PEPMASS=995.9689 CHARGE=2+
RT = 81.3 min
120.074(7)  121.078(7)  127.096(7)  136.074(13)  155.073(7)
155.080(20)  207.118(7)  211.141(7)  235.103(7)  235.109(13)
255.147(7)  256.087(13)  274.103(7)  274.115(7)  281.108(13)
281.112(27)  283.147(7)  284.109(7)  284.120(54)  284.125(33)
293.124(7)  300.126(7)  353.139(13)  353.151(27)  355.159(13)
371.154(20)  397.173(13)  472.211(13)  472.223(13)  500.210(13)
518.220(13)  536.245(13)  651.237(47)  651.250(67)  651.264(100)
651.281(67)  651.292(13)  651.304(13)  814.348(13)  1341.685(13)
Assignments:
281.11 → y2
651.26 → y6
536.25 → b7-NH3
274.10 → int GES
284.13 → int PGE
355.16 → int PAGE
371.15 → int PGES
136.07 → immonium Y
Proposed sequence: VNGGPAGEGLDPLYPGESFD, uncertain, 55%

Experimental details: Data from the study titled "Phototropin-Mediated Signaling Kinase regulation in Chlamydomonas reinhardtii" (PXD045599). The sample was taken from Chlamydomonas reinhardtii. The protease here was trypsin. Instrument: TripleTOF 5600.